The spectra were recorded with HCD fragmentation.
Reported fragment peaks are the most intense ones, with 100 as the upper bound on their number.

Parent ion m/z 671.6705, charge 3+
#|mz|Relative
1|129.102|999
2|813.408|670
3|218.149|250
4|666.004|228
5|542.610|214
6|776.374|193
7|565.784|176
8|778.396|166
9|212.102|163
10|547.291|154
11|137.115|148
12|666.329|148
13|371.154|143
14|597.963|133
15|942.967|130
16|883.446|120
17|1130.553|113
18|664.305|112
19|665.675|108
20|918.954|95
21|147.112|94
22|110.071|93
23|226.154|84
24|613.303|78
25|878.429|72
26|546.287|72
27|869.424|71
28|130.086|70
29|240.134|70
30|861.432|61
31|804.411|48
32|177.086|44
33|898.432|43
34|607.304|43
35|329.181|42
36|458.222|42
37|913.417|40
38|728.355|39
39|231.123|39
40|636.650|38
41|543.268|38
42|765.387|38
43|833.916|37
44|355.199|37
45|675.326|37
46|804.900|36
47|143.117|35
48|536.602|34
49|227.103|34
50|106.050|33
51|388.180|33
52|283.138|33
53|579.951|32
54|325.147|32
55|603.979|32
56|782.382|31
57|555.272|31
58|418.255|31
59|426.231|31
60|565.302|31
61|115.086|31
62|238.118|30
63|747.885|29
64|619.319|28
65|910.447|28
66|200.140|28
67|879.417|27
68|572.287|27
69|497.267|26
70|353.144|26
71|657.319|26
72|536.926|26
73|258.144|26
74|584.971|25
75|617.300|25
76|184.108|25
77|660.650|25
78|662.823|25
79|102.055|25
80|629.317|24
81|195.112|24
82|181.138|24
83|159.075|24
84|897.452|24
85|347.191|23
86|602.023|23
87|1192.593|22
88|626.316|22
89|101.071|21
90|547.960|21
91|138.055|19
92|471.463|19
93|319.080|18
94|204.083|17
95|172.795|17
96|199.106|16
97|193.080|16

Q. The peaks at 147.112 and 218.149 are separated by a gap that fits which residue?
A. That is a gap of 71.037, so it matches alanine (A) (residue mass 71.037).

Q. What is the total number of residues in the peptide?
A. It contains 19 residues.

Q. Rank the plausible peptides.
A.
1. KEEAPKAEPEKTEGAAEAK: strong, 90%

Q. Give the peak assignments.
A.
m/z 102.055: Imm-E
m/z 129.102: y1-H2O
m/z 130.086: y1-NH3
m/z 147.112: y1
m/z 200.140: y2-H2O
m/z 218.149: y2
m/z 240.134: b2-H2O
m/z 258.144: b2
m/z 329.181: y3-H2O
m/z 347.191: y3
m/z 426.231: internal-EAPK
m/z 458.222: b4
m/z 546.287: y6
m/z 555.272: b5
m/z 565.784: y11^2
m/z 619.319: b11^2
m/z 657.319: y7-H2O
m/z 665.675: prec-H2O^3
m/z 666.004: prec-NH3^3
m/z 675.326: y7
m/z 776.374: y8
m/z 778.396: y15^2
m/z 804.900: y16-H2O^2
m/z 833.916: b16^2
m/z 869.424: y17-H2O^2
m/z 878.429: y17^2
m/z 883.446: b8
m/z 898.432: b17^2
m/z 942.967: y18^2
m/z 1130.553: y11